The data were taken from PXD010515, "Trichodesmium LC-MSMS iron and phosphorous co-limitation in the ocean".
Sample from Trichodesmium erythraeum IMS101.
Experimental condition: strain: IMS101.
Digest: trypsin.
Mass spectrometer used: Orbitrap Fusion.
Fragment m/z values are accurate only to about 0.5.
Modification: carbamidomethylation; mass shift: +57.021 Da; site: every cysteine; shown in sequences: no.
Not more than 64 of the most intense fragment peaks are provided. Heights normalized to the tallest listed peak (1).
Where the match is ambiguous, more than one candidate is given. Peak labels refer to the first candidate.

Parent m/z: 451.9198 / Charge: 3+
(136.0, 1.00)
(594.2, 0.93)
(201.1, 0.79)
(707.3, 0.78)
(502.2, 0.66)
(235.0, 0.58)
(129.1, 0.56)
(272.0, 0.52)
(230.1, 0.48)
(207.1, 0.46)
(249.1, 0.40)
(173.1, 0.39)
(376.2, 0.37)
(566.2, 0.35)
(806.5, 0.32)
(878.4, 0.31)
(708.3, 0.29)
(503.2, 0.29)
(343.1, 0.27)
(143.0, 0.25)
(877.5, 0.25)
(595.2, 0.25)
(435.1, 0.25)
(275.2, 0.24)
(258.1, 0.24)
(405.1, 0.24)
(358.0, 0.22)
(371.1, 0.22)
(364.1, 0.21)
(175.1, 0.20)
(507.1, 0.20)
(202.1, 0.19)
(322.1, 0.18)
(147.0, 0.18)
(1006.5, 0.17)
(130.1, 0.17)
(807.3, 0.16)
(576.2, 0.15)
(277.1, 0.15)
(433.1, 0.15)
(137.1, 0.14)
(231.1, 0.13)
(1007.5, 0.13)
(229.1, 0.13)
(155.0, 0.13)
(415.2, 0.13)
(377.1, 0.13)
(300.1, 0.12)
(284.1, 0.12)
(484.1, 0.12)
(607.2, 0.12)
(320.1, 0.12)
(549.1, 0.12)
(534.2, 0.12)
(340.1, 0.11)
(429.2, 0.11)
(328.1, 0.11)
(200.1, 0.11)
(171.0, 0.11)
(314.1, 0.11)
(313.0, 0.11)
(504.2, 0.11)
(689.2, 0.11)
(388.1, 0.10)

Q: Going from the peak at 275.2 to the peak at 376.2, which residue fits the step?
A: Peak-to-peak difference 101.0; matches threonine (T), residue mass 101.0.

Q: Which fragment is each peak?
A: 147.0 y1 | 275.2 y2 | 376.2 y3 | 507.1 y4 | 594.2 y5 | 707.3 y6 | 806.5 y7 | 877.5 y8 | 1006.5 y9 | 277.1 b2 | 129.1 y1-H2O | 258.1 y2-NH3 | 576.2 y5-H2O | 415.2 b8-H2O^2 | 249.1 a2 | 320.1 a3 | 136.0 immonium Y | 377.1 y3 iso1 | 595.2 y5 iso1 | 708.3 y6 iso1 | 807.3 y7 iso1 | 1007.5 y9 iso1

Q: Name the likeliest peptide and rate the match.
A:
#1 IYAEAVLSMTKK, probability 99%

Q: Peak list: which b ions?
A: b2.

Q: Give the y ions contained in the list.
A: y1, y2, y3, y4, y5, y6, y7, y8 and y9.